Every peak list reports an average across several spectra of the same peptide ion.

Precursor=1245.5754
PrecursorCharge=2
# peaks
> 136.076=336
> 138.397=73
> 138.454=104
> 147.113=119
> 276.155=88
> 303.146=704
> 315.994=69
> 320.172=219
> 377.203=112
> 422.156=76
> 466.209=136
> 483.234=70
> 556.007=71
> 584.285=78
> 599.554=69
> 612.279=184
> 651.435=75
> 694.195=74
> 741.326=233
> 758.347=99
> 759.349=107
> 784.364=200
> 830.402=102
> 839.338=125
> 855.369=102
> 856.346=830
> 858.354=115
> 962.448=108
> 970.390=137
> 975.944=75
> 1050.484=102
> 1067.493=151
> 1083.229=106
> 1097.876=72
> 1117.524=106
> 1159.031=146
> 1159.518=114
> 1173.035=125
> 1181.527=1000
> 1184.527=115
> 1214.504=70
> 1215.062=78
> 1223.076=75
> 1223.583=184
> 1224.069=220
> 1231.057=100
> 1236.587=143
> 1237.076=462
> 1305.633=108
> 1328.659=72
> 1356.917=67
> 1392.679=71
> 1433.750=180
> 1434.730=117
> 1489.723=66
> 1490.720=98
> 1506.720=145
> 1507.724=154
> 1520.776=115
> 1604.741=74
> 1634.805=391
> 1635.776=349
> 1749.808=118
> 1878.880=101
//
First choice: YRYEEDNSPLGVIGSFTYTEK, carrying a sodium ion in place of a proton (+21.982 Da) at an undetermined site
P(correct): 99%
Protein: Outer membrane protein X (ompX, P0A917)
Annotation: {"136.076": "Y immonium", "147.113": "y1", "303.146": "b2-NH3", "320.172": "b2", "422.156": "YEE internal", "466.209": "b3-NH3", "483.234": "b3", "584.285": "a4", "612.279": "b4", "741.326": "b5", "839.338": "b6-NH3", "856.346": "b6", "970.390": "b7", "1050.484": "y9-NH3", "1067.493": "y9", "1223.583": "y11", "1236.587": "parent-H2O^2+", "1237.076": "parent-NH3^2+", "1433.750": "y13", "1434.730": "y13 M+1", "1520.776": "y14", "1634.805": "y15", "1749.808": "y16", "1878.880": "y17"}

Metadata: Sample: Escherichia coli. The spectra were recorded with HCD fragmentation.